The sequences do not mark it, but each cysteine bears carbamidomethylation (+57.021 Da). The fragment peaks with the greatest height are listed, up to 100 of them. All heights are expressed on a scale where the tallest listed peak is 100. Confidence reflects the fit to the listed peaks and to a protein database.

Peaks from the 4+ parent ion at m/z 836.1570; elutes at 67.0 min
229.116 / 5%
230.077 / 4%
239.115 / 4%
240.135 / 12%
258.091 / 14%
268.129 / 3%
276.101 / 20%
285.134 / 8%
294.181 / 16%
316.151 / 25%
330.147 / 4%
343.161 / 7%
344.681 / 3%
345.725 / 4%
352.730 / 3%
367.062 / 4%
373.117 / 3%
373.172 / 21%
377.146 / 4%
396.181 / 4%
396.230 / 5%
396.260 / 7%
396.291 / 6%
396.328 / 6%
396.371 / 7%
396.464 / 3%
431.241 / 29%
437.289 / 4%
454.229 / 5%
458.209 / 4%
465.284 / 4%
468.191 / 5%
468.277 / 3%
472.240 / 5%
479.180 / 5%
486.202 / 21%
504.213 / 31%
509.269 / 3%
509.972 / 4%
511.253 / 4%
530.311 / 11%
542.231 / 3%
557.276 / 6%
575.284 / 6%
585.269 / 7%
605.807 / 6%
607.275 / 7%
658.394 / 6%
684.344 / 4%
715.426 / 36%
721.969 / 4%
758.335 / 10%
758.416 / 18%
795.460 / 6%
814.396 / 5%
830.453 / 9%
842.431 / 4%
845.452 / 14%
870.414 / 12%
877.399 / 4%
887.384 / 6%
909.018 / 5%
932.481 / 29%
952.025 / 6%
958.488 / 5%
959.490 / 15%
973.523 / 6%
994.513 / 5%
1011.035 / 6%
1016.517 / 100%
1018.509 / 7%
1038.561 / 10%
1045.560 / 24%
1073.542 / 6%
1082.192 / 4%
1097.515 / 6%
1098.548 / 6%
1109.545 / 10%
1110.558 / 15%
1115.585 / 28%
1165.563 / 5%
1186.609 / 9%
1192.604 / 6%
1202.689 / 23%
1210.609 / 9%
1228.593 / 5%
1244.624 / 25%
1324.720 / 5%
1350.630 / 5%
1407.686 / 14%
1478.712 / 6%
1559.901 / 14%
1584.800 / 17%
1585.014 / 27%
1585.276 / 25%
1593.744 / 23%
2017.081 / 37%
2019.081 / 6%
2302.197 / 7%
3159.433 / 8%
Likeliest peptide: MGSLDVPSTGSVNDFLKDAYEVGEDGKVHFK
How sure: 0.99
Could also be: n/a
PTMs: none | Calculated monoisotopic mass: 3340.5922 Da | Order taken from the database: M1-S3, L4-D5, V6-K17, F30-K31
Peak annotations: {"230.077": "int. ND", "258.091": "b3-H2O", "276.101": "b3", "285.134": "int. HF", "294.181": "y2", "316.151": "int. SLD", "343.161": "int. PSTG", "373.172": "int. GSLD", "377.146": "int. NDF", "431.241": "y3", "479.180": "int. DAYE", "486.202": "b5-H2O", "504.213": "b5", "530.311": "y4", "585.269": "b6-H2O", "658.394": "y5", "715.426": "y6", "830.453": "y7", "870.414": "b9-H2O", "959.490": "y8", "1016.517": "y9", "1097.515": "y19-NH3^2+", "1098.548": "y10-NH3", "1115.585": "y10", "1244.624": "y11", "1407.686": "y12", "1478.712": "y13", "1593.744": "y14"}

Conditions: Species of origin: Schistosoma mansoni. Digestion protease: trypsin.